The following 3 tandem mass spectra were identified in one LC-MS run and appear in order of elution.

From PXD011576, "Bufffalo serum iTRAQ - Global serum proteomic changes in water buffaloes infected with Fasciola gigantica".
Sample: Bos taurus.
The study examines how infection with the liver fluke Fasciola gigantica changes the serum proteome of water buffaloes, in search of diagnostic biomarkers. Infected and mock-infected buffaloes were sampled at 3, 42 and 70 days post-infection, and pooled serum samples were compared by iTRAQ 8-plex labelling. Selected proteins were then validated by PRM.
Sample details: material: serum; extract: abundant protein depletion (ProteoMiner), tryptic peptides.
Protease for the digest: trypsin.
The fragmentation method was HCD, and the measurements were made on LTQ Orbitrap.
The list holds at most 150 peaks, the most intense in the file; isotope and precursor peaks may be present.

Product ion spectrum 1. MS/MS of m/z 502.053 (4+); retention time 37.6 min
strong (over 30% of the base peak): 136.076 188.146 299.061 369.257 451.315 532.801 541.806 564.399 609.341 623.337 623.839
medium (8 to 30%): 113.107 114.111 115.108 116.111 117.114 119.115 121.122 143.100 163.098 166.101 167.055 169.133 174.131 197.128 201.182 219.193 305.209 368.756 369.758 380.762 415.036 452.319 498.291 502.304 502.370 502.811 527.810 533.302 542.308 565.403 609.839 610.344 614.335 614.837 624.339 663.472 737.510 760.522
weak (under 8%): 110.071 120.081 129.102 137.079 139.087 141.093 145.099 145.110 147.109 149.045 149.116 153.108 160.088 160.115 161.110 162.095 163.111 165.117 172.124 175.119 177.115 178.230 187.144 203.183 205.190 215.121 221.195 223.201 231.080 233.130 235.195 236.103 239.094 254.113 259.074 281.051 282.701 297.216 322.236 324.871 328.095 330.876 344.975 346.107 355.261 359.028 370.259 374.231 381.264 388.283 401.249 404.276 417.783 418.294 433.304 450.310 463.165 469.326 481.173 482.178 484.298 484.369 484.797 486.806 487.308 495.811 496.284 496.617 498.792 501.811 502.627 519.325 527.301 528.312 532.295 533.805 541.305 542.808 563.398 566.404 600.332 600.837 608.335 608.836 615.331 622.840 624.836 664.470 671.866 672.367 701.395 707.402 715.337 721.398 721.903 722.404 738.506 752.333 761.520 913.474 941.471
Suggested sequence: [+304.2054]-K[+304.2054]PC[+58.0055]SYPVIK[+304.2054]
How sure: fairly high, 90%
Precursor neutral mass: 2004.183 Da
Peak annotations: 113.11 = tag reporter, 114.11 = tag reporter, 115.11 = tag reporter, 116.11 = tag reporter, 117.11 = tag reporter, 119.12 = tag reporter, 121.12 = tag reporter, 136.08 = Y immonium, 137.08 = Y immonium M+1, 169.13 = internal PV-CO, 197.13 = internal PV, 231.08 = internal PC[+58.0055]-CO, 259.07 = internal PC[+58.0055], 282.70 = y2++, 305.21 = cleaved tag, 328.10 = internal PC[+58.0055]S-H2O, 346.11 = internal PC[+58.0055]S, 369.26 = b1++, 369.76 = b1++ M+1, 370.26 = b1++ M+2, 380.76 = y4++, 381.26 = y4++ M+1, 417.78 = b2++, 433.30 = y1-H2O, 451.32 = y1, 452.32 = y1 M+1, 498.29 = b3++, 498.79 = b3++ M+1, 532.80 = b4-H2O++, 533.30 = b4-H2O++ M+1, 533.81 = b4-H2O++ M+2, 541.81 = b4++, 542.31 = b4++ M+1, 542.81 = b4++ M+2, 564.40 = y2, 565.40 = y2 M+1, 566.40 = y2 M+2, 614.34 = b5-H2O++, 614.84 = b5-H2O++ M+1, 623.34 = b5++, 623.84 = b5++ M+1, 624.34 = b5++ M+2, 624.84 = b5++ M+3, 663.47 = y3, 664.47 = y3 M+1, 671.87 = b6++, 672.37 = b6++ M+1, 721.40 = b7++, 721.90 = b7++ M+1, 722.40 = b7++ M+2, 737.51 = b1, 738.51 = b1 M+1, 760.52 = y4, 761.52 = y4 M+1

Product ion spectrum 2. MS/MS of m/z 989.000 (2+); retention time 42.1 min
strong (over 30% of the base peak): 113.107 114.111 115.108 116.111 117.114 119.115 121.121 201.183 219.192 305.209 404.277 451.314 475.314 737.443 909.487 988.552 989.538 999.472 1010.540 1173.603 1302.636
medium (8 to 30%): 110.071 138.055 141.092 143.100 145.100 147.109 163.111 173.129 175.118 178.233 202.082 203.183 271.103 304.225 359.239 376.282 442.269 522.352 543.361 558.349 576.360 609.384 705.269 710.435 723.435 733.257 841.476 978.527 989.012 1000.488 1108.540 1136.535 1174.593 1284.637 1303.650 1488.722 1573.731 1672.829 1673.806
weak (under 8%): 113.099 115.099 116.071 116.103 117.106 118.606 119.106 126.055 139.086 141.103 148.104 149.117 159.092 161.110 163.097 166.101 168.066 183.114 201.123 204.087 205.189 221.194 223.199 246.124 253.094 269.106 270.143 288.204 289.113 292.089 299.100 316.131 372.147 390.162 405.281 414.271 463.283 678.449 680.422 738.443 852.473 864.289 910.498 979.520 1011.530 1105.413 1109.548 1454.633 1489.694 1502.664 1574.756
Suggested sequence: [+304.2054]-VATFC[+58.0055]DHMTSAK[+304.2054]
How sure: fairly high, 90%
Precursor neutral mass: 1975.985 Da
Peak annotations: 110.07 = H immonium, 113.11 = tag reporter, 114.11 = tag reporter, 115.11 = tag reporter, 116.10 = tag reporter, 116.11 = tag reporter, 117.11 = tag reporter, 117.11 = tag reporter, 119.11 = tag reporter, 119.12 = tag reporter, 121.12 = tag reporter, 305.21 = cleaved tag, 376.28 = a1, 404.28 = b1, 405.28 = b1 M+1, 451.31 = y1, 475.31 = b2, 522.35 = y2, 558.35 = b3-H2O, 576.36 = b3, 609.38 = y3, 710.44 = y4, 723.44 = b4, 841.48 = y5, 978.53 = y6, 999.47 = b6, 1108.54 = a7, 1109.55 = a7 M+1, 1136.54 = b7, 1502.66 = y10, 1573.73 = y11

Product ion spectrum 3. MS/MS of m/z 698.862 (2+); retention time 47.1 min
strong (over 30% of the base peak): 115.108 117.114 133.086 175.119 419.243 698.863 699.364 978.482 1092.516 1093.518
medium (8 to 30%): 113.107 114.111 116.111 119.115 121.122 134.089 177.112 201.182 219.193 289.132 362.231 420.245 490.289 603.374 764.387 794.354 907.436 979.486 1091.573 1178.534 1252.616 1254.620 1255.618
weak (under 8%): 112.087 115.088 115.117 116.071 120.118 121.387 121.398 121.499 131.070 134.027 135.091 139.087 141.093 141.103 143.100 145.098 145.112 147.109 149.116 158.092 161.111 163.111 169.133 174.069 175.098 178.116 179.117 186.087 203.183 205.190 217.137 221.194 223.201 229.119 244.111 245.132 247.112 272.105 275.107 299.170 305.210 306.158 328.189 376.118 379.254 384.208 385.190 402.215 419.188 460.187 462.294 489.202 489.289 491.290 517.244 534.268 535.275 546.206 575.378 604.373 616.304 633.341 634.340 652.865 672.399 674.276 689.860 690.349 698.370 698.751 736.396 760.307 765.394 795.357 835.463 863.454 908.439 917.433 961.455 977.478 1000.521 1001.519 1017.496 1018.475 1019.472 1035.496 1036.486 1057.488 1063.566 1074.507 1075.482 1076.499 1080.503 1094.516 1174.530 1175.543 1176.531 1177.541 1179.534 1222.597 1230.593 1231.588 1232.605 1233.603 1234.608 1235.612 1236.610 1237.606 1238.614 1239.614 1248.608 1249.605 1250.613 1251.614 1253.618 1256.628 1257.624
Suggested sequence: [+304.2054]-GQLC[+58.0055]VDLMR
How sure: fairly high, 90%
Precursor neutral mass: 1395.709 Da
Peak annotations: 112.09 = R-NH3 immonium, 113.11 = tag reporter, 114.11 = tag reporter, 115.11 = tag reporter, 115.12 = tag reporter, 116.11 = tag reporter, 117.11 = tag reporter, 119.12 = tag reporter, 120.12 = tag reporter, 121.12 = tag reporter, 158.09 = y1-NH3, 175.12 = y1, 217.14 = internal LM-CO, 229.12 = internal DL, 245.13 = internal LM, 247.11 = internal LC[+58.0055]-CO, 275.11 = internal LC[+58.0055], 289.13 = y2-NH3, 305.21 = cleaved tag, 306.16 = y2, 362.23 = b1, 376.12 = internal C[+58.0055]VD, 402.22 = y3-NH3, 419.24 = y3, 420.25 = y3 M+1, 462.29 = a2, 489.20 = internal LC[+58.0055]VD, 490.29 = b2, 491.29 = b2 M+1, 517.24 = y4-NH3, 534.27 = y4, 535.28 = y4 M+1, 575.38 = a3, 603.37 = b3, 604.37 = b3 M+1, 616.30 = y5-NH3, 633.34 = y5, 634.34 = y5 M+1, 689.86 = parent-H2O++, 690.35 = parent-NH3++, 698.86 = parent++, 699.36 = parent++ M+1, 736.40 = a4, 764.39 = b4, 765.39 = b4 M+1, 794.35 = y6, 795.36 = y6 M+1, 835.46 = a5, 863.45 = b5, 907.44 = y7, 908.44 = y7 M+1, 961.46 = b6-NH3, 978.48 = b6, 979.49 = b6 M+1, 1017.50 = y8-H2O, 1018.48 = y8-NH3, 1019.47 = y8-NH3 M+1, 1035.50 = y8, 1063.57 = a7, 1091.57 = b7, 1222.60 = b8